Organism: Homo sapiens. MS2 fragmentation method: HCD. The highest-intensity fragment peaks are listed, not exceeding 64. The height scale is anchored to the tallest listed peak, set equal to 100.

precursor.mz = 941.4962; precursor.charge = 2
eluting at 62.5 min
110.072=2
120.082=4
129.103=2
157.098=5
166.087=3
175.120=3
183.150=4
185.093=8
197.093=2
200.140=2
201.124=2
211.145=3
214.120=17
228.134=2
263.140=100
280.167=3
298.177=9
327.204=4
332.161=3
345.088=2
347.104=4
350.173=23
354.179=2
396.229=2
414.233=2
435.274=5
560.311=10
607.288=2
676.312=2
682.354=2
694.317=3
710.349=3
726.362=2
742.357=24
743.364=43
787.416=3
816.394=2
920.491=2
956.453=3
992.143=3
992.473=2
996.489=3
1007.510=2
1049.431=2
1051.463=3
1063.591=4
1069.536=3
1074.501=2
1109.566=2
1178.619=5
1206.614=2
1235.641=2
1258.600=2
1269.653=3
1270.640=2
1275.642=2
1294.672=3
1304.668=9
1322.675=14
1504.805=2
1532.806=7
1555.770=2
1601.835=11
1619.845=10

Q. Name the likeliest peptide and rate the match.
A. VNLSAQSLLHDGSPLSPF
Confidence in the match: firm, 99%

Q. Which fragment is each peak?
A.
166.087: y1
263.140: y2
350.173: y3
560.311: y5
956.453: y9
1069.536: y10
1269.653: y12
1555.770: y15
214.120: b2
327.204: b3
414.233: b4
1063.591: b10
1178.619: b11
1235.641: b12
1322.675: b13
1532.806: b15
1619.845: b16
332.161: y3-H2O
726.362: y14-NH3++
197.093: b2-NH3
396.229: b4-H2O
682.354: b7-H2O
1304.668: b13-H2O
1601.835: b16-H2O
1294.672: a13
157.098: internal-SP-CO
183.150: internal-PL-CO
185.093: internal-SP
200.140: internal-NL-CO
201.124: internal-LS
211.145: internal-PL
228.134: internal-NL
280.167: internal-SPL-H2O
298.177: internal-SPL
110.072: H immonium
120.082: F immonium